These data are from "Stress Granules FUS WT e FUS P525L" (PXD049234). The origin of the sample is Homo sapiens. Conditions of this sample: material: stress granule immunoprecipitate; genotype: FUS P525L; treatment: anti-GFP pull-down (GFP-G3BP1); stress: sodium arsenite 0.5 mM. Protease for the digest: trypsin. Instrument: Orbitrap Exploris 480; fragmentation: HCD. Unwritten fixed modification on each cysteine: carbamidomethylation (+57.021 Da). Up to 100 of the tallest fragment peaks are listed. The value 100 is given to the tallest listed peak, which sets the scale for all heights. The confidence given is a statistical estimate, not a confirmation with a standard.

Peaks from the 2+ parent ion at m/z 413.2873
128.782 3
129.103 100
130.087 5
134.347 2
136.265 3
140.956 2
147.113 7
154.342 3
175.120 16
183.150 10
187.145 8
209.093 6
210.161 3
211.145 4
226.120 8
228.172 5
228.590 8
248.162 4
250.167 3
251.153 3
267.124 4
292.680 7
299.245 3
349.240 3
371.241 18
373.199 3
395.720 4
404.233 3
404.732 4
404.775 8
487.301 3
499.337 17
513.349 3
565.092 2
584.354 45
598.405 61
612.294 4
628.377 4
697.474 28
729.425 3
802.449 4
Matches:
- KVVKPVR (confidence 0.99)
PTMs: none; Monoisotopic mass: 824.5596 Da; Mass error: +0.5 ppm; Explained intensity: 38%; Precursor neutral mass: 824.560 Da; Order not fixed by the main ion series: P5-V6
Interpreted peaks: 598.405 y5, 697.474 y6, 371.241 y3, 499.337 y4, 175.120 y1, 404.775 precursor-NH3^2+, 228.172 b2, 211.145 b2-NH3, 210.161 b2-H2O, 349.240 y6^2+, 299.245 a3